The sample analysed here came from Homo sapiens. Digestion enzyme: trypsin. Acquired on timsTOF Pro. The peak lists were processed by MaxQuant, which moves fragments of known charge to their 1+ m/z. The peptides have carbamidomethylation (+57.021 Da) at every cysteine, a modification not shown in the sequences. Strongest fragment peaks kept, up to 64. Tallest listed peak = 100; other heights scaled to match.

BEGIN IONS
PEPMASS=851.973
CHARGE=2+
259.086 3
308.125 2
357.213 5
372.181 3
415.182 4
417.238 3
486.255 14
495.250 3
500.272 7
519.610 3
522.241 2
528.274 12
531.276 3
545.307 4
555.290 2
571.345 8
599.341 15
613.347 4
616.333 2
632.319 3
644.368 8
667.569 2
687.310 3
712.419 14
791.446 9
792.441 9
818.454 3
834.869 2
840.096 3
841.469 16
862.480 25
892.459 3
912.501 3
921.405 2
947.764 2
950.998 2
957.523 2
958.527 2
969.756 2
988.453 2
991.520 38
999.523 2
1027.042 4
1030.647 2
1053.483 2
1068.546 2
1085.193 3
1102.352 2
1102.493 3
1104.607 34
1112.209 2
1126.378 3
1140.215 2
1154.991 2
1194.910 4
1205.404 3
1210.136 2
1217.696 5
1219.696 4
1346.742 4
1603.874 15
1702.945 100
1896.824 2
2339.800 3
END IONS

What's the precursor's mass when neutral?
Take the m/z, subtract 1.00728, multiply what remains by 2, and you get 1701.931 Da.

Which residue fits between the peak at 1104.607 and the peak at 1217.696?
The peaks are 113.089 apart, matching leucine or isoleucine (L/I) with residue mass 113.084.

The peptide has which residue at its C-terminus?
Arginine (R).

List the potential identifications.
1. VKEEIIEAFVQELR (0.99)

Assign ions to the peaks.
parent = 1702.945, y8 = 991.520, y9 = 1104.607, y7 = 862.480, b7 = 841.469, y13 = 1603.874, b5 = 599.341, b4 = 486.255, b6 = 712.419, y4-NH3 = 528.274, y6 = 791.446, a5 = 571.345, y5 = 644.368, internal KEEI = 500.272, b3 = 357.213, y10 = 1217.696, y11 = 1346.742, y4 = 545.307, b8 = 912.501, y3 = 417.238